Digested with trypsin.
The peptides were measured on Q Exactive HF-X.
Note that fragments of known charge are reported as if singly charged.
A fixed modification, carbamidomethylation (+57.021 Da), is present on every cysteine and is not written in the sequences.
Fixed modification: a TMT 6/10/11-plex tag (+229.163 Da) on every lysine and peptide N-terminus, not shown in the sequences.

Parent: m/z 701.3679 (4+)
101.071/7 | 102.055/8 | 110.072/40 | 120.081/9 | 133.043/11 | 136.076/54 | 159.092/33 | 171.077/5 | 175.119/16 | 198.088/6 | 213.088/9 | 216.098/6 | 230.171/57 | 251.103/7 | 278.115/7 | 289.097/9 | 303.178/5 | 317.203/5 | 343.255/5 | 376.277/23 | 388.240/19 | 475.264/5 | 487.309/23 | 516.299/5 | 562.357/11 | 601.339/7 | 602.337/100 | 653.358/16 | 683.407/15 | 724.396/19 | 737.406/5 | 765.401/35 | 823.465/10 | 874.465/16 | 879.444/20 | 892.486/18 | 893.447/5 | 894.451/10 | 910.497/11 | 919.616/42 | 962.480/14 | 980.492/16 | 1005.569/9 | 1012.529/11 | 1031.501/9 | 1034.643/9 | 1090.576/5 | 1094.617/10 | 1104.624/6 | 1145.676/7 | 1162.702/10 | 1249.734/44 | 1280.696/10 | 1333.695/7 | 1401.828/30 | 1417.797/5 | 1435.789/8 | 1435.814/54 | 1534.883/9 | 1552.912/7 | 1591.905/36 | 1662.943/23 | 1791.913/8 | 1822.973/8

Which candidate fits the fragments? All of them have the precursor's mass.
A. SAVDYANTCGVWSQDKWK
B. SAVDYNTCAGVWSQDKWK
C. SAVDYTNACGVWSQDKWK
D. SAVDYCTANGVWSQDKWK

(B)
Matched b and y ions: 14 for A, 18 for B, 16 for C and 14 for D.

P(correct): 99%
Ion assignments:
ion	m/z
Q immonium	101.07
C(cam) immonium	133.04
Y immonium	136.08
W immonium	159.09
int. NT-H2O	198.09
int. NT	216.10
intact tag	230.17
int. YN	278.12
int. CAG	289.10
b1	317.20
y1	376.28
b2	388.24
b3	487.31
y2	562.36
b4	602.34
a5	737.41
b5	765.40
y10-NH3 2+	823.47
b6	879.44
y3	919.62
b7-H2O	962.48
b7	980.49
y4	1034.64
y5-NH3	1145.68
y5	1162.70
y6	1249.73
y7-H2O	1417.80
y7	1435.81
y8	1534.88
y9	1591.91
y10	1662.94
y11	1822.97